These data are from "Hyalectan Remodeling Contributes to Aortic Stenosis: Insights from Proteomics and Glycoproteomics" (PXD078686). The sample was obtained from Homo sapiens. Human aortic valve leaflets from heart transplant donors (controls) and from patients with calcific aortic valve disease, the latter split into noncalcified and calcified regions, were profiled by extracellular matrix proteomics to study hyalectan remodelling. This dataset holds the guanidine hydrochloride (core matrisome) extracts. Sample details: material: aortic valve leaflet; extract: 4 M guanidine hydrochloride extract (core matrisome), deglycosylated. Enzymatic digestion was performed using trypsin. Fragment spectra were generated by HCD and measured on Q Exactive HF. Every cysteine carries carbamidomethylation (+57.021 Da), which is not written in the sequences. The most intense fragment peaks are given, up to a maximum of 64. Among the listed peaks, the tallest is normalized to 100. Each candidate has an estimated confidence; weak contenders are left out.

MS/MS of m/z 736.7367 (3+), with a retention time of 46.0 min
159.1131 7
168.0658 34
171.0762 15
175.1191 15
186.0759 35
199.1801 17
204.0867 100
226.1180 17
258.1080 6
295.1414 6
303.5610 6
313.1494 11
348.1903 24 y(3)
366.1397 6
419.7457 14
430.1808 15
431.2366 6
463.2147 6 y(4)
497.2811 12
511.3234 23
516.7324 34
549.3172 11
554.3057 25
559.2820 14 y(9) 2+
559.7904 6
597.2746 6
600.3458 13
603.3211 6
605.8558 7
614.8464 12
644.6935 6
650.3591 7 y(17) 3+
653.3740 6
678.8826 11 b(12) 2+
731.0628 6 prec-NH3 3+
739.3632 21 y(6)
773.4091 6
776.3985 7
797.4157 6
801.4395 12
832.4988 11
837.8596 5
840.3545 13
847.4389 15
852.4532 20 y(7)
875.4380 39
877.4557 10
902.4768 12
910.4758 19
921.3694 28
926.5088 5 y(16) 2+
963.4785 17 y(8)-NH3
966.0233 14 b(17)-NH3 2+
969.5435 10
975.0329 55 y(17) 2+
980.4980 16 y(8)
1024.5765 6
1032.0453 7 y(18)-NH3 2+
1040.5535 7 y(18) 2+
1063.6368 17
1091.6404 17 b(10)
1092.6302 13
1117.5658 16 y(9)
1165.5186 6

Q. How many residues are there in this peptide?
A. 19 residues long.

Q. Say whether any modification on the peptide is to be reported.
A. Negative.

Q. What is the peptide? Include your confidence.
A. KMPPRVPTAIHQLYLDSNK (99%)